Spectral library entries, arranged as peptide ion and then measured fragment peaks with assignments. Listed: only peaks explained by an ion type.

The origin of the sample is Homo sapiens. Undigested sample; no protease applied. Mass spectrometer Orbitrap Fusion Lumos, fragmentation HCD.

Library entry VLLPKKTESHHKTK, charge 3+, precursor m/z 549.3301
129.102,0.29 = y1-H2O+
130.086,0.03 = y1-NH3+
147.113,0.05 = y1+
185.165,0.45 = a2+
213.160,0.62 = b2+
226.155,0.11 = internal PK
230.150,0.01 = y2-H2O+
248.160,0.09 = y2+
326.244,0.06 = b3+
354.250,0.04 = internal PKK
369.205,0.03 = y6++
376.254,0.03 = y3+
440.917,0.10 = y11+++
478.612,0.17 = y12+++
478.947,0.18 = y12+++ isotope
513.314,0.05 = y4+
516.306,0.07 = y13+++
516.640,0.08 = y13+++ isotope
543.326,0.17 = p-H2O+++
612.347,0.08 = y10++
635.865,0.02 = b11++
650.377,0.04 = y5+
651.868,0.16 = y11-H2O++
660.873,1.00 = y11++
671.370,0.01 = internal PKKTES
699.911,0.03 = b12++
700.417,0.05 = b12++ isotope
708.412,0.07 = y12-H2O++
708.910,0.09 = y12-H2O++ isotope
717.415,0.55 = y12++
737.404,0.01 = y6+
764.952,0.02 = y13-H2O++
765.452,0.03 = y13-H2O++ isotope
773.957,0.11 = y13++
774.458,0.14 = y13++ isotope
866.445,0.02 = y7+
909.574,0.03 = b8+
967.493,0.06 = y8+
1095.594,0.08 = y9+
Reliability: firm

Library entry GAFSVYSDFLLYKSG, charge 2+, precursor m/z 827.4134
120.081,1.00 = imm(F)
129.066,0.06 = b2+
136.076,0.20 = imm(Y)
207.113,0.06 = internal FS-CO
217.097,0.13 = internal FS-H2O
235.108,0.14 = internal FS
261.160,0.05 = internal FL
276.134,0.16 = b3+
291.166,0.42 = y3+
292.166,0.34 = internal YK
345.155,0.44 = b4-H2O+
350.134,0.10 = internal SDF
363.166,0.16 = b4+
366.129,0.05 = internal YSD
374.244,0.04 = internal FLL
376.187,0.08 = internal DFL
405.249,0.04 = internal LYK
444.224,0.14 = b5-H2O+
454.229,0.26 = y4+
463.220,0.12 = internal SDFL
489.271,0.05 = internal DFLL
513.197,0.05 = internal YSDF
567.313,0.15 = y5+
680.398,0.07 = y6+
942.496,0.05 = y8+
1029.526,0.17 = y9+
1192.588,0.34 = y10+
1291.663,0.06 = y11+
1378.689,0.08 = y12+
1379.692,0.09 = y12+ isotope
Reliability: firm

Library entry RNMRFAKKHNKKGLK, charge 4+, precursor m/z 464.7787
110.071,0.10 = imm(H)
129.102,1.00 = y1-H2O+
130.086,0.18 = y1-NH3+
147.113,0.18 = y1+
317.218,0.07 = y3+
412.758,0.07 = y7++
460.275,0.55 = p-H2O++++
460.526,0.89 = p-NH3++++
460.775,0.57 = p-NH3++++ isotope
471.267,0.08 = b11+++
508.295,0.07 = internal KKHN
513.966,0.10 = b12+++
516.796,0.19 = b8++
532.971,0.06 = b13+++
533.308,0.08 = b13+++ isotope
570.667,0.29 = b14+++
571.001,0.39 = b14+++ isotope
573.410,0.04 = y5+
687.449,0.11 = y6+
706.396,0.10 = b11++
Reliability: firm

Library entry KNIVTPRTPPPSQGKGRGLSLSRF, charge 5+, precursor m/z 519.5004
120.081,0.44 = imm(F)
200.139,0.51 = internal NI-CO
226.118,0.12 = b2-NH3+
228.134,0.16 = internal NI
278.676,0.14 = b5++
327.206,0.16 = b6++
336.538,0.16 = b9+++
447.263,0.11 = b8-NH3++
455.297,0.09 = b4+
455.777,0.43 = b8++
496.785,0.19 = y9++
504.306,0.16 = b9++
515.899,0.14 = p-H2O^5
516.095,0.54 = p-NH3^5
516.296,0.68 = p-NH3^5 isotope
516.495,0.49 = p-NH3^5 2nd isotope
516.696,0.28 = p-NH3^5 3rd isotope
529.626,0.10 = y15+++
552.830,0.09 = b10++
560.830,0.22 = y10++
589.344,1.00 = y11++
635.866,0.09 = b12-H2O++
636.362,0.11 = b12-H2O++ isotope
653.374,0.55 = y12++
680.048,0.29 = y19+++
688.382,0.09 = y13-NH3++
696.889,0.47 = y13++
713.731,0.47 = y20+++
736.904,0.10 = y14-NH3++
745.416,0.55 = y14++
746.754,0.99 = y21+++
793.940,0.13 = y15++
Reliability: firm

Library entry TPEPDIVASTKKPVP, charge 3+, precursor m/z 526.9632
116.071,1.00 = y1+
171.113,0.24 = a2+
181.097,0.05 = b2-H2O+
197.129,0.09 = y2-H2O+
199.108,0.37 = b2+
213.087,0.11 = internal PD
227.103,0.23 = internal PE
312.192,0.05 = y3+
325.223,0.07 = internal KPV
326.171,0.17 = internal PDI
328.151,0.20 = b3+
378.734,0.06 = y7++
425.240,0.09 = internal PDIV
453.320,0.05 = internal KKPV
493.281,0.24 = y14+++
540.232,0.09 = b5+
552.265,0.10 = internal PEPDI
568.838,0.24 = y11-H2O++
625.317,0.07 = a6+
626.370,0.50 = y12++
634.354,0.05 = b12++
653.315,0.34 = b6+
669.435,0.05 = y6+
681.886,0.21 = y13-H2O++
690.894,0.07 = y13++
723.407,0.07 = b14-H2O++
732.408,0.22 = b14++
739.420,0.06 = y14++
739.921,0.06 = y14++ isotope
752.382,0.10 = b7+
756.463,0.12 = y7+
827.501,0.18 = y8+
926.570,0.05 = y9+
1136.667,0.18 = y11-H2O+
Reliability: firm